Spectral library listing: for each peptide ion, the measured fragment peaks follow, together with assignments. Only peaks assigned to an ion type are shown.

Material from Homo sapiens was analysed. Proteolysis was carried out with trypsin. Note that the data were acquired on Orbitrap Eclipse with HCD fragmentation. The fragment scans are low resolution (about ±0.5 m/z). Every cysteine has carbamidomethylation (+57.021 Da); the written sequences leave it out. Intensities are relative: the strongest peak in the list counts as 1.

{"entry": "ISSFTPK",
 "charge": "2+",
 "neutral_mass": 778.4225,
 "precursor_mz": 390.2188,
 "mzs": [120.2,129.1,147.1,227.2,244.2,288.1,435.3,492.3,536.2,537.4,562.3,579.4,666.4,667.3],
 "intensities": [0.57,0.24,0.28,0.16,0.19,0.12,0.09,0.21,0.33,0.09,0.07,0.31,1.00,0.37],
 "label": ["imm. F","y1-H2O","y1","y2-NH3","y2","b3","b4","y4","b5","b5 M+1","y5-NH3","y5","y6","y6 M+1"]}
Match confidence: 0.98